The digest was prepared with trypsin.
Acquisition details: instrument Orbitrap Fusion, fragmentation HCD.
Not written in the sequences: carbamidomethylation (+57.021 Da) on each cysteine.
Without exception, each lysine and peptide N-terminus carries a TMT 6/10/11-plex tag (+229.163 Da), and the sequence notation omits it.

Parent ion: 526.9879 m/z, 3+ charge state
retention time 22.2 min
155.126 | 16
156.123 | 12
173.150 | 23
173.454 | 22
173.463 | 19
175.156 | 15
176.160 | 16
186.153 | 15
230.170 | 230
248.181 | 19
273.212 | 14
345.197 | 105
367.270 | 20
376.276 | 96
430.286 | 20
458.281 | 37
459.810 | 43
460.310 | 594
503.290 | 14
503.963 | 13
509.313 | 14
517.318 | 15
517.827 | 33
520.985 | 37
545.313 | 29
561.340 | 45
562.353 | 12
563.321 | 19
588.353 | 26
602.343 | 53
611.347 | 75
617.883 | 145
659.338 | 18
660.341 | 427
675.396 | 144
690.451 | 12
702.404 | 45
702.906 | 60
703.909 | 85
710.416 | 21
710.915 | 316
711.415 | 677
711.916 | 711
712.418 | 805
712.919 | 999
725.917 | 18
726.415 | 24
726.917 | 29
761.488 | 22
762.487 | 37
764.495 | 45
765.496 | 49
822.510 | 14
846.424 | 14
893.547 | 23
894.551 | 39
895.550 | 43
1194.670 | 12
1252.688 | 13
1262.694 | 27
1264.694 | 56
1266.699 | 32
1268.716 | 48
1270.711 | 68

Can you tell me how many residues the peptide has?
7 residues long.

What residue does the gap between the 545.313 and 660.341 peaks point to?
The match is aspartate (D): gap 115.028, residue mass 115.027.

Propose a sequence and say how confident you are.
DLSDWKK 0.99

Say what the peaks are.
230.170 = cleaved tag, 345.197 = b1, 367.270 = y2 2+, 376.276 = y1, 430.286 = a2, 458.281 = b2, 460.310 = y3 2+, 509.313 = y4-NH3 2+, 517.318 = a3, 517.827 = y4 2+, 520.985 = prec-H2O 3+, 545.313 = b3, 561.340 = y5 2+, 602.343 = b6 2+, 617.883 = y6 2+, 660.341 = b4, 846.424 = b5

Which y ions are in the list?
y1, y2, y3, y4, y5 and y6.